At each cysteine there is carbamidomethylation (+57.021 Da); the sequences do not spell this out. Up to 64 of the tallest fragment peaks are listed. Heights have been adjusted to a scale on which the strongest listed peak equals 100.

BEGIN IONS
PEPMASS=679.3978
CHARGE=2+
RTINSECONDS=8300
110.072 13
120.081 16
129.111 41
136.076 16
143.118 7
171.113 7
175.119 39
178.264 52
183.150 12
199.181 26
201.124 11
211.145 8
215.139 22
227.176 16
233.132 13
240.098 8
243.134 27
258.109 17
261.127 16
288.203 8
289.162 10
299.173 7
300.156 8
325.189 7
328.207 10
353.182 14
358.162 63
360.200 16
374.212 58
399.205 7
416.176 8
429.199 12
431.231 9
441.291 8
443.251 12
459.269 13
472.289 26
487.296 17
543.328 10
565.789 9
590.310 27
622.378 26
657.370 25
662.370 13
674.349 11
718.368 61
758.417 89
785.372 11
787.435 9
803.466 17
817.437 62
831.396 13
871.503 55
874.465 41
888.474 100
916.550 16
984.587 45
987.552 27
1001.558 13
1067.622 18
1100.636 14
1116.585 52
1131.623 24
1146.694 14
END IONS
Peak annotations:
175.119 y1
288.203 y2
472.289 y4
543.328 y5
657.370 y6
758.417 y7
871.503 y8
984.587 y9
1131.623 y10
227.176 b2
374.212 b3
487.296 b4
1067.622 y10-CH4SO
199.181 a2
Leading candidate: LIM(ox)LLTNAPSIR
Conf.: almost certain
Competing matches: none
Modified residues: oxidation on M3; Chemical formula: C60H108N16O17S; Share of listed intensity explained: 31%; Bond coverage: 9 of 11; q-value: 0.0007; From protein: Lysine--tRNA ligase (lysS, Q2K424); Protein positions: 474-485; Taxon: Rhizobium etli; Measured neutral mass: 1356.781 Da

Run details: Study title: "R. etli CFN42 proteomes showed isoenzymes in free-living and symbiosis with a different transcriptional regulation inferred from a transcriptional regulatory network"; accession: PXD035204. The sample comes from Rhizobium etli CFN 42. Sample details: strain: CFN42; material: free-living cells; setting: free-living culture; time: 6 h growth; medium: minimal medium with ammonium chloride and succinate. Peptides were produced with trypsin as the protease. Instrument: LTQ (fragmentation by HCD).